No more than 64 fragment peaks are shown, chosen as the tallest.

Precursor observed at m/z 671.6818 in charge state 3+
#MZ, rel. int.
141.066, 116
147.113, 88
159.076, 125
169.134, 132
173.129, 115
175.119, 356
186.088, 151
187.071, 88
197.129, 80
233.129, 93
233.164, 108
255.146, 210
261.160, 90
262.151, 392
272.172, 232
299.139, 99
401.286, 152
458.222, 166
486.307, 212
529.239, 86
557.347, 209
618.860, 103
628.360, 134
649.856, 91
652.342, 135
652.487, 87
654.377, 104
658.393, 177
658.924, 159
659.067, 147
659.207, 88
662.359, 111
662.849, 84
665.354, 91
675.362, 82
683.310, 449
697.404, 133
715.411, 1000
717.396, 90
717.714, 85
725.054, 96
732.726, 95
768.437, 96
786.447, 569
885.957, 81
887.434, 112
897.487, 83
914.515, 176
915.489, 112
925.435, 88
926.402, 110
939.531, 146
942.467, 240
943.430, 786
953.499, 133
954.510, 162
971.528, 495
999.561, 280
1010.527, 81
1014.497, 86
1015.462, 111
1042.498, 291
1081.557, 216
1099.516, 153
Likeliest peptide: KN(deam)GNGGPGPYVGQAGTATLPR
Chance of being right: 55%
Also possible: KNGN(deam)GGPGPYVGQAGTATLPR 40%
From protein: Catenin delta-1 (CTNND1, O60716) | Position in protein: 184-204 | Species: Homo sapiens
Interpreted peaks for the first candidate:
y1	175.119
y2	272.172
y4	486.307
y5	557.347
y6	658.393
y7	715.411
y8	786.447
y9	914.515
y10	971.528
b6	529.239
b8	683.310
b10	943.430
b11	1042.498
b12	1099.516
y2-NH3	255.146
y7-H2O	697.404
y8-H2O	768.437
y9-NH3	897.487
y10-NH3	954.510
b10-NH3	926.402
a11	1014.497
internal GT-H2O	141.066
internal GT	159.076
internal GQ	186.088

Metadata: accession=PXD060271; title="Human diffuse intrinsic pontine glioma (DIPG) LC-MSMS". The material is from Homo sapiens. Sample conditions: material: cells; extract: anti-Flag immunoprecipitation. The proteins had been digested by trypsin. Spectra from Q Exactive HF, fragmentation method HCD.